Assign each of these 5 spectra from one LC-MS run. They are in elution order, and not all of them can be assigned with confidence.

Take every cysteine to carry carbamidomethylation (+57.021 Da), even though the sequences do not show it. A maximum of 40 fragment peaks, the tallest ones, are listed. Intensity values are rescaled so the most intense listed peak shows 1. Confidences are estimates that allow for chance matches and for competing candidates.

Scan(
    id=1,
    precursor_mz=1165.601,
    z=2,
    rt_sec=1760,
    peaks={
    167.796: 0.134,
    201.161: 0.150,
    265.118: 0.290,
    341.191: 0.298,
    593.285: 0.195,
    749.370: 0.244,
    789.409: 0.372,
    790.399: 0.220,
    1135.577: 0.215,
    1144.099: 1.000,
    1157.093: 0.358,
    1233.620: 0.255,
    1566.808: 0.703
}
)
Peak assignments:
ion	m/z
b2	265.118
y3	341.191
y7	749.370
parent-17^2	1157.093
Rank 1: TYVRDKPHVN(deam)VGTIGHVDHGK - outside chance; or TYVRDKPHVNVGTIGHVDHGK picked at isotope +1 - outside chance
Either deamidation, or the instrument picked a heavier isotope.
Precursor neutral mass: 2329.187 Da

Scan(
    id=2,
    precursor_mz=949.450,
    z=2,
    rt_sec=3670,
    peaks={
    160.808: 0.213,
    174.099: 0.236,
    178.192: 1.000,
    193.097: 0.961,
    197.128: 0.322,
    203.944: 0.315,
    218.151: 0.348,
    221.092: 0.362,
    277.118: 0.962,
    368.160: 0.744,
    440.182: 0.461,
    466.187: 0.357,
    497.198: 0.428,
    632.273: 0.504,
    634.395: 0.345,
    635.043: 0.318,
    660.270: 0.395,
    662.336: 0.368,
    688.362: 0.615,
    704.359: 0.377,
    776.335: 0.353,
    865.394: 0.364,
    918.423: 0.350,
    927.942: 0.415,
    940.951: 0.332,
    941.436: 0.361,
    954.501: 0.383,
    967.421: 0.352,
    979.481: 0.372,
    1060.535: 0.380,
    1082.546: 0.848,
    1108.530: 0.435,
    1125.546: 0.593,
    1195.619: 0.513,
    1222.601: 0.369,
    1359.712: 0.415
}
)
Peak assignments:
ion	m/z
a2	193.097
y2	218.151
b2	221.092
b3	368.160
internal YFE	440.182
b4	497.198
a5	632.273
b5	660.270
parent-17^2	940.951
y8-17	979.481
y9-17	1108.530
y9	1125.546
Rank 1: GYFEYIEEN(deam)KYSRAK - uncertain
Precursor neutral mass: 1896.885 Da

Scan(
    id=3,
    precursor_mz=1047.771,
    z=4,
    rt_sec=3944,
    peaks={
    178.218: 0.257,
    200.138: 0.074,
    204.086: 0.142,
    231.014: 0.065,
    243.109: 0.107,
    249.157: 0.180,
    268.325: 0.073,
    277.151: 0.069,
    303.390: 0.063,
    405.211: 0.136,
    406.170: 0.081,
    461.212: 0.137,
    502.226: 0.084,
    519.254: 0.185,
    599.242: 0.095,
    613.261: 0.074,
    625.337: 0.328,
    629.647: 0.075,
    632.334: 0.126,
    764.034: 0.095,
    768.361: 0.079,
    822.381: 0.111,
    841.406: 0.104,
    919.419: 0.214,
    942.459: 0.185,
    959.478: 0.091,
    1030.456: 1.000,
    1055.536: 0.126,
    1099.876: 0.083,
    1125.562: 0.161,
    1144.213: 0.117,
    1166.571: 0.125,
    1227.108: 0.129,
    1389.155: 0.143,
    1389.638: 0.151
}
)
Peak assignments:
ion	m/z
internal QGG	243.109
a2	249.157
b2	277.151
b3	405.211
internal YQN	406.170
b4-17	502.226
b4	519.254
y5	625.337
b5	632.334
y7	841.406
y8	942.459
y9	1055.536
Rank 1: IYQNIQDGSLDLN(deam)AAESGVQHKPSAPQGGRLTSEPQPQR - outside chance; or IYQNIQDGSLDLNAAESGVQ(deam)HKPSAPQGGRLTSEPQPQR - outside chance; or IYQNIQDGSLDLNAAESGVQHKPSAPQ(deam)GGRLTSEPQPQR - outside chance; or IYQNIQ(deam)DGSLDLNAAESGVQHKPSAPQGGRLTSEPQPQR - outside chance
Precursor neutral mass: 4187.055 Da

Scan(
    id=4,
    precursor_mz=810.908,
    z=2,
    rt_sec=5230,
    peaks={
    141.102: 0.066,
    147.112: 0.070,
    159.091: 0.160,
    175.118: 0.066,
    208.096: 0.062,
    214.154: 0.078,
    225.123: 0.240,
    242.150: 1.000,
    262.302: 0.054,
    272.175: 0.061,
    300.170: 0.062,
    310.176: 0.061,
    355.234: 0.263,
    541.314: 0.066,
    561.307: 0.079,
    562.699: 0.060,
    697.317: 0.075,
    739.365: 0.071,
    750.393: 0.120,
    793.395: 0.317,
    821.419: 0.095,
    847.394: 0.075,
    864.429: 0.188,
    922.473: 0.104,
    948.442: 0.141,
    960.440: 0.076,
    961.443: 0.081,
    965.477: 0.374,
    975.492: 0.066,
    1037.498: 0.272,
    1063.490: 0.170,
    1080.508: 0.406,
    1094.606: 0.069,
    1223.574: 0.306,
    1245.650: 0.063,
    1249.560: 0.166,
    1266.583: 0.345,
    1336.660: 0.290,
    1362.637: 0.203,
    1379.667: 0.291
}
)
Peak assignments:
ion	m/z
W immonium	159.091
y1	175.118
a2	214.154
b2-17	225.123
b2	242.150
internal IW-28	272.175
internal IW	300.170
b3	355.234
b4	541.314
y6	793.395
y7	864.429
y8	965.477
y9	1080.508
y10-17	1249.560
y10	1266.583
y11-17	1362.637
y11	1379.667
Rank 1: LQIWDTAGQER(cit)FR - probable
Modifications: citrullination on R11
Precursor neutral mass: 1619.801 Da

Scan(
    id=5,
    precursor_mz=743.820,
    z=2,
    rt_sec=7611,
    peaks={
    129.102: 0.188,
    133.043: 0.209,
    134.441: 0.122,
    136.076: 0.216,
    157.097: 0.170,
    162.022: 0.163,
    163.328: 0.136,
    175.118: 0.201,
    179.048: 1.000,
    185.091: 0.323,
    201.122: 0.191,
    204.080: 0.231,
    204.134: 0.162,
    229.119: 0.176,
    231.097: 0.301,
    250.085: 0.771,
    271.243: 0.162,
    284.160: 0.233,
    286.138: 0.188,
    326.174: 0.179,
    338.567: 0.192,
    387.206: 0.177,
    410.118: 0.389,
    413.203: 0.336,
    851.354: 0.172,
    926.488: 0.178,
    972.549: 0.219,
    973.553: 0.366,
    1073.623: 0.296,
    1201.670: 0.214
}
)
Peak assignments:
ion	m/z
C(cam) immonium	133.043
Y immonium	136.076
y1	179.048
a2	201.122
b2	229.119
y2	250.085
b3	286.138
internal CIL	387.206
y3	410.118
b7	851.354
Rank 1: LDGLYECILCAC - secure
Modifications: only the fixed ones
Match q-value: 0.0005
Precursor neutral mass: 1485.625 Da

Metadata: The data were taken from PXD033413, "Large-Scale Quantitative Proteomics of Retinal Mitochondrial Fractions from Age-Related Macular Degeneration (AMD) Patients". Sample origin: Homo sapiens. Conditions of this sample: material: retinal pigment epithelium, organelle-enriched fraction; clinical group: early AMD (Minnesota Grading System stage 2). Proteolysis: trypsin. Instrument for these spectra: Orbitrap Fusion Lumos.